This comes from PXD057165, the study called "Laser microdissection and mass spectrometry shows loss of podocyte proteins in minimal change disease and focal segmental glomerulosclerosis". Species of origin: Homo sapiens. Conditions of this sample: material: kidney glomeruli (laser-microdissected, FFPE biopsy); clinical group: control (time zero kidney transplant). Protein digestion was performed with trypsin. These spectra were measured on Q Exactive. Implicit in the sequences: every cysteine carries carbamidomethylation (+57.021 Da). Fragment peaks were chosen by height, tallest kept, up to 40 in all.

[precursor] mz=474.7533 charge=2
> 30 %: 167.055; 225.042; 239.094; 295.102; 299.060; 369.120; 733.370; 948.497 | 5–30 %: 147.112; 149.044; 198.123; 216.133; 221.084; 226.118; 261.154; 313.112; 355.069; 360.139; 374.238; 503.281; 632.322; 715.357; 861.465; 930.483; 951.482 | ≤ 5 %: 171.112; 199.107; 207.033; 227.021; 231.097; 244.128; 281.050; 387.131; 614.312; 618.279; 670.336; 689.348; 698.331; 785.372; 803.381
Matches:
- SKTEELNK, 0.99
Formula: C39H69N11O16
Monoisotopic mass: 947.4924 Da
Precursor error: -0.3 ppm
Intensity explained: 34%
Measured neutral mass: 947.492 Da
Order taken from the database: none
Labelled peaks:
733.370 → y6
948.497 → p
216.133 → b2
261.154 → y2
632.322 → y5
715.357 → y6-H2O
861.465 → y7
360.139 → int(TEE)
503.281 → y4
374.238 → y3
147.112 → y1
198.123 → b2-H2O
244.128 → y2-NH3
199.107 → b2-NH3
670.336 → b6-H2O
614.312 → y5-H2O
785.372 → b7-NH3